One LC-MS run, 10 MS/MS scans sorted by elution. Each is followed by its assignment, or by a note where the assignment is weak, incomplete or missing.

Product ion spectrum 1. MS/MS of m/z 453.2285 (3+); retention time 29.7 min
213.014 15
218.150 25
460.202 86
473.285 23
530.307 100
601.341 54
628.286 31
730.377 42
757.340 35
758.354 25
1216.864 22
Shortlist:
#1 KDSEPAEAGGIQR (confidence 0.90)
Molecular formula: C55H92N18O22 | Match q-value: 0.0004 | Protein: Sorting nexin-9 (Snx9, Q91VH2) | Protein positions: 179-191 | Protein's organism: Mus musculus | Observed mass: 1356.664 Da | Termini: one end was not made by the enzyme
Peaks accounted for: {"b_4": 460.202, "y_4": 473.285, "y_5": 530.307, "y_6": 601.341, "b_6": 628.286, "y_7": 730.377, "b_7": 757.340}

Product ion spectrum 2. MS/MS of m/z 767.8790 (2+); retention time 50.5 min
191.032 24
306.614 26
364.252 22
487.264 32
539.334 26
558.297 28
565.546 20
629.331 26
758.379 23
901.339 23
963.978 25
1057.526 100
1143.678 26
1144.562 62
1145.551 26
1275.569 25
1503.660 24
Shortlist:
#1 GAVYSPTTEAAPGTGR (confidence 0.90)
Molecular formula: C65H103N19O24 | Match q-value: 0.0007 | Protein: CKLF-like MARVEL transmembrane domain-containing protein 6 (Cmtm6, Q9CZ69) | Protein positions: 4-19 | Protein's organism: Mus musculus | Observed mass: 1533.743 Da | Termini: one end was not made by the enzyme
Peaks accounted for: {"y_5": 487.264, "y_6": 558.297, "y_7": 629.331, "y_8": 758.379, "y_11": 1057.526, "y_12": 1144.562, "b_12": 1145.551}

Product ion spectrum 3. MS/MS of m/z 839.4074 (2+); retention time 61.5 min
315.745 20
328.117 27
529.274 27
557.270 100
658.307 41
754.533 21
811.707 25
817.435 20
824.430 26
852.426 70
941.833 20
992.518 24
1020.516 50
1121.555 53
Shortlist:
#1 REEAAPPTPAPDDLAQ (confidence 0.60)
Observed mass: 1676.800 Da
Peaks accounted for: {"internal-PDD": 328.117, "a_5": 529.274, "b_5": 557.270, "y_6": 658.307, "a_8": 824.430, "b_8": 852.426, "a_10": 992.518, "b_10": 1020.516, "y_11": 1121.555}

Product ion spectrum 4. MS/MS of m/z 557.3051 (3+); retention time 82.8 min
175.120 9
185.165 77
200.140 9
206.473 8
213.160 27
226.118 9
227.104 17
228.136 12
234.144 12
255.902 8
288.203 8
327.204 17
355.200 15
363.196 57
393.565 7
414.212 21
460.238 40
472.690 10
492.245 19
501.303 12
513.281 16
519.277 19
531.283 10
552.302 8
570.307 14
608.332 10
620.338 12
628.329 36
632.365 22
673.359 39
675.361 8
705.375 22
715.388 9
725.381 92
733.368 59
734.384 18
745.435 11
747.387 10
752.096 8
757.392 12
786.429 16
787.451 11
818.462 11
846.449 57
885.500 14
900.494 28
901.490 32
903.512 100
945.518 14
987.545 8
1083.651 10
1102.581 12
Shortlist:
#1 YLHVGYIVPPAPEKS (confidence 0.99)
Molecular formula: C80H120N18O21 | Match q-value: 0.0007 | Protein: Sorting nexin-2 (Snx2, Q9CWK8) | Protein positions: 198-212 | Protein's organism: Mus musculus | Observed mass: 1668.893 Da | Termini: one end was not made by the enzyme
Peaks accounted for: {"y_2": 234.144, "y_7^2": 363.196, "b_3": 414.212, "y_4": 460.238, "internal-PPAPE": 492.245, "b_4": 513.281, "y_5": 531.283, "b_5": 570.307, "y_12-NH3^2": 620.338, "y_6": 628.329, "a_6": 705.375, "y_7": 725.381, "b_6": 733.368, "b_7": 846.449, "b_8": 945.518}

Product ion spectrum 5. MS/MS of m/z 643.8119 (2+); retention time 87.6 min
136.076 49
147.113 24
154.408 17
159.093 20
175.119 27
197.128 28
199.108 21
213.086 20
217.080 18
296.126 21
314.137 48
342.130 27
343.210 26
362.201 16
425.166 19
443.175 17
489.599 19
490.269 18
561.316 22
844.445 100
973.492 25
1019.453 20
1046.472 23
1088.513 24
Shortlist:
#1 TPDEPWAFPAR (confidence 0.99)
Molecular formula: C60H83N15O17 | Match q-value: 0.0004 | Protein: Staphylococcal nuclease domain-containing protein 1 (Snd1, Q78PY7) | Protein positions: 73-83 | Protein's organism: Mus musculus | Observed mass: 1285.609 Da | Termini: one end was not made by the enzyme
Peaks accounted for: {"W immonium": 159.093, "y_1": 175.119, "b_2": 199.108, "internal-PD": 213.086, "b_3-H2O": 296.126, "b_3": 314.137, "internal-PDE": 342.130, "y_3": 343.210, "b_4-H2O": 425.166, "b_4": 443.175, "y_4": 490.269, "y_5": 561.316, "y_7": 844.445, "y_8": 973.492, "y_9": 1088.513}

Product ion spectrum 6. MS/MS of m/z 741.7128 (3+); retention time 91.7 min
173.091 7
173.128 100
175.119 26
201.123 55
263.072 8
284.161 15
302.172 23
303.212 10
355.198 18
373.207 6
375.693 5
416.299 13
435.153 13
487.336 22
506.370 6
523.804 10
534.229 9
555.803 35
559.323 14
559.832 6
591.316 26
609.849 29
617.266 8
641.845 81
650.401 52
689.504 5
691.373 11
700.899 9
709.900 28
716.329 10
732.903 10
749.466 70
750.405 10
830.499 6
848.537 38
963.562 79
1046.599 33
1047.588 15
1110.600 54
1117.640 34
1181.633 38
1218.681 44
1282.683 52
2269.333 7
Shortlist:
#1 SLPPN[Deamidated]MNSVTAHTVQPPYLR (confidence 0.40)
#2 SLPPNMN[Deamidated]SVTAHTVQPPYLR (confidence 0.40)
Observed mass: 2222.117 Da
Peaks accounted for (top candidate): {"internal-TA": 173.091, "a_2": 173.128, "y_1": 175.119, "b_2": 201.123, "y_9^2": 555.803, "y_10^2": 591.316, "y_11^2": 641.845, "y_12^2": 691.373, "y_9": 1110.600, "y_10": 1181.633, "y_11": 1282.683}

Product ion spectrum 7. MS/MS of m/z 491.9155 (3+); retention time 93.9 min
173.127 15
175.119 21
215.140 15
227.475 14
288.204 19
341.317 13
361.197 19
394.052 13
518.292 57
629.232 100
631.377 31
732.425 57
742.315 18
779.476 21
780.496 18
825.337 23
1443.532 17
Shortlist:
#1 HDGDFGITLTELR (confidence 0.99)
Molecular formula: C64H100N18O22 | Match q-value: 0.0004 | Protein: Plasma membrane calcium-transporting ATPase 1 (Atp2b1, G5E829) | Protein positions: 23-35 | Protein's organism: Mus musculus | Observed mass: 1472.725 Da | Termini: one end was not made by the enzyme
Peaks accounted for: {"y_1": 175.119, "internal-IT": 215.140, "y_2": 288.204, "y_4": 518.292, "b_6": 629.232, "y_5": 631.377, "y_6": 732.425, "b_7": 742.315}

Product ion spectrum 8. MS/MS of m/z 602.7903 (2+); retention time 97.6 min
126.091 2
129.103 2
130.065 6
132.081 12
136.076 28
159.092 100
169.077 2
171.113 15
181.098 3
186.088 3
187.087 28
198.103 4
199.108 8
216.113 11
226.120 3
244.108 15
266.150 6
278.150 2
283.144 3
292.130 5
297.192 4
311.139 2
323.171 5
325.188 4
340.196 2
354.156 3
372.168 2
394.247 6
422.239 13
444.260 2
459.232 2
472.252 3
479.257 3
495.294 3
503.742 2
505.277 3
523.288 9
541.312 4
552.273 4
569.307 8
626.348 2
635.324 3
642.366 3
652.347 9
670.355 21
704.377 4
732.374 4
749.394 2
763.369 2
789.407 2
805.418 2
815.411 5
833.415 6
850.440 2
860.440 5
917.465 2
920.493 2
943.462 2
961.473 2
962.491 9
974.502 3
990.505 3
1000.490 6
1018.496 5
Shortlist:
#1 WGQYHTSVGGL (confidence 0.70)
Observed mass: 1203.566 Da
Peaks accounted for: {"Y immonium": 136.076, "W immonium": 159.092, "y_2-H2O": 171.113, "internal-GQ": 186.088, "a_2": 216.113, "b_2": 244.108, "internal-QY": 292.130, "b_3-H2O": 354.156, "b_3": 372.168, "y_7-H2O": 652.347, "y_7": 670.355, "y_8-H2O": 815.411, "y_8": 833.415, "y_9-H2O": 943.462, "y_9": 961.473, "y_10-H2O": 1000.490, "y_10": 1018.496}

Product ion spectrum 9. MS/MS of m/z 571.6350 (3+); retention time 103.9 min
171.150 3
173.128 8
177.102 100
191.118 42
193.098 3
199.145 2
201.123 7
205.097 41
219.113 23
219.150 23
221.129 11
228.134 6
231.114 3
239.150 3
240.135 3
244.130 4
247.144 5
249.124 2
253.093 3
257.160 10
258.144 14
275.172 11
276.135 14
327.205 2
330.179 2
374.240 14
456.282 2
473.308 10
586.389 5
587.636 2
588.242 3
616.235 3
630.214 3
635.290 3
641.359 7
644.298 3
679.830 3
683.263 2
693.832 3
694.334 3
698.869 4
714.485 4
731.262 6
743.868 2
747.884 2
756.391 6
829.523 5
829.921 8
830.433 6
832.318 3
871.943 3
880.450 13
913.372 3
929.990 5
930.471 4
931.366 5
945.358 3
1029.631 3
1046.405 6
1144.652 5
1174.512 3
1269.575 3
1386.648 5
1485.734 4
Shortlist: no peptide assigned
Observed mass: 1711.883 Da

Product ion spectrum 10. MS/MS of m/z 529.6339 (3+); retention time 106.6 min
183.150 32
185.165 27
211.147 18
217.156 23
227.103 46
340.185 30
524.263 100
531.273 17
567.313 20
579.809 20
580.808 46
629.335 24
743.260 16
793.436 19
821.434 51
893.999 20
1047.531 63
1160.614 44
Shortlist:
#1 GHRIEEVPELPLVV (confidence 0.90)
Molecular formula: C72H119N19O21 | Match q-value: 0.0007 | Protein: Large ribosomal subunit protein uL4 (Rpl4, Q9D8E6) | Protein positions: 141-154 | Protein's organism: Mus musculus | Observed mass: 1585.880 Da | Termini: one end was not made by the enzyme
Peaks accounted for: {"internal-LP-CO": 183.150, "internal-LP": 211.147, "y_2": 217.156, "internal-PE": 227.103, "b_9^2": 524.263, "b_10^2": 580.808, "b_11^2": 629.335, "a_7": 793.436, "b_7": 821.434, "b_9": 1047.531, "b_10": 1160.614}

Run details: Derived from Mus musculus. enzyme=trypsin. Fragmentation was carried out by HCD, with Orbitrap Exploris 480 as the instrument.